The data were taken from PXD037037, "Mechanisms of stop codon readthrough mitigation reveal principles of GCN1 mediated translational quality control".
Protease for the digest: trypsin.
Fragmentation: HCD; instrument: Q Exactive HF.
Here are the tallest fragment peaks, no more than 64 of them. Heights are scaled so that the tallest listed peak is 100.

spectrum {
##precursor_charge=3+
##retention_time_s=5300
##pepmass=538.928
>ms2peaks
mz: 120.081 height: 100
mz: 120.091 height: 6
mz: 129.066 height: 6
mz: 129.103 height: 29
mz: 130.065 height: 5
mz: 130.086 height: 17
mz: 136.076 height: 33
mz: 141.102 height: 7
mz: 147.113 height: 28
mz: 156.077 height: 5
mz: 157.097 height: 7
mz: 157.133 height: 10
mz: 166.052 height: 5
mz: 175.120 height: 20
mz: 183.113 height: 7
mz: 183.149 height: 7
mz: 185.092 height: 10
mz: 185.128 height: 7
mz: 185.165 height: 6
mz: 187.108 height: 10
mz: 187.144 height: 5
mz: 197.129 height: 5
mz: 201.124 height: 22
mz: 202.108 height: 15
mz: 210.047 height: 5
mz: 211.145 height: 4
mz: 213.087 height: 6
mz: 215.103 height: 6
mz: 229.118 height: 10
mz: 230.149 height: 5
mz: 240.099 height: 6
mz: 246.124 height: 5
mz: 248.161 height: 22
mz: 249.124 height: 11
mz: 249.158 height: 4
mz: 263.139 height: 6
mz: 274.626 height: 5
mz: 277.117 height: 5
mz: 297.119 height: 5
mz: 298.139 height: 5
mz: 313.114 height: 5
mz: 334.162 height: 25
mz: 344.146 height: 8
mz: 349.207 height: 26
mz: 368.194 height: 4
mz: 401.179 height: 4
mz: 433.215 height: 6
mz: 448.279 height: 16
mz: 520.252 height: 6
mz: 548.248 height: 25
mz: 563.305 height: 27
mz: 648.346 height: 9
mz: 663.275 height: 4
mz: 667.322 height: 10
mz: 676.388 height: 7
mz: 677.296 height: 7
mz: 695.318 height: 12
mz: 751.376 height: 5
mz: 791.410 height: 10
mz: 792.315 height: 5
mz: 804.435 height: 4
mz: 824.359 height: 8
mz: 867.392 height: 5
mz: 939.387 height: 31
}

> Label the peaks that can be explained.
F immonium at 120.081; y(1)-H2O at 129.103; y(1)-NH3 at 130.086; y(1) at 147.113; internal-VT-H2O at 183.113; internal-DV-CO at 187.108; internal-VT at 201.124; internal-DV at 215.103; internal-DL at 229.118; y(2)-H2O at 230.149; y(2) at 248.161; a(2) at 249.124; b(4)^2 at 274.626; b(2) at 277.117; internal-DLD at 344.146; y(3) at 349.207; internal-ERD at 401.179; b(3) at 433.215; y(4) at 448.279; a(4) at 520.252; b(4) at 548.248; y(5) at 563.305; a(5) at 667.322; y(6) at 676.388; b(5)-H2O at 677.296; b(5) at 695.318; y(7) at 791.410; b(6) at 824.359; b(7) at 939.387

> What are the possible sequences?
  FERDFEDLDVTTK, 0.99

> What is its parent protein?
Charged multivesicular body protein 1b (did-2, Q9TXI3, Caenorhabditis elegans), residues 124 to 136.